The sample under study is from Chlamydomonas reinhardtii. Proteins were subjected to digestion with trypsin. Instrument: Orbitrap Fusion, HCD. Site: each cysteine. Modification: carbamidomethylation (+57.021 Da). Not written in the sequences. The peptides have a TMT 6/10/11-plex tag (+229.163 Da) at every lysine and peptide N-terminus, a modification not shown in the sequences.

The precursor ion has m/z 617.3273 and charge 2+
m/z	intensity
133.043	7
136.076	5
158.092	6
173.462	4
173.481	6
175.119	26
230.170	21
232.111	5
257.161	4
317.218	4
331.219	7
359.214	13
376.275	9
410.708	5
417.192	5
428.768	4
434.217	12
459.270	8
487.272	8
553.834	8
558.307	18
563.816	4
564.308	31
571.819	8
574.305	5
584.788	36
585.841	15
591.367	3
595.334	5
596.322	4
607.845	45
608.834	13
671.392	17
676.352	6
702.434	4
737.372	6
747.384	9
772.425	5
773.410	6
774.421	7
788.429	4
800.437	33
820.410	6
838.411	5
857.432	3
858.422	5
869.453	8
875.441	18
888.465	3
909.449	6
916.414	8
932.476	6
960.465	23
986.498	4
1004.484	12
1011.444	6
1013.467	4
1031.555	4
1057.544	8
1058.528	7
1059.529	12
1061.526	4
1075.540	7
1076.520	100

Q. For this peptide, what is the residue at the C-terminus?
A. It is arginine (R).

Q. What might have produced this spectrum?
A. EQALECVR, near certain, 99%

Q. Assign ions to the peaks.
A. imm. C(cam) = 133.04 | y1-NH3 = 158.09 | y1 = 175.12 | intact tag = 230.17 | y2-NH3 = 257.16 | a1 = 331.22 | b1 = 359.21 | y3-NH3 = 417.19 | y3 = 434.22 | b2 = 487.27 | b3 = 558.31 | b4 = 671.39 | y5 = 676.35 | y6 = 747.38 | b5 = 800.44 | y7-H2O = 857.43 | y7-NH3 = 858.42 | y7 = 875.44 | a6 = 932.48 | b6 = 960.47 | b7 = 1059.53

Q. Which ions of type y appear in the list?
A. y1, y3, y5, y6 and y7.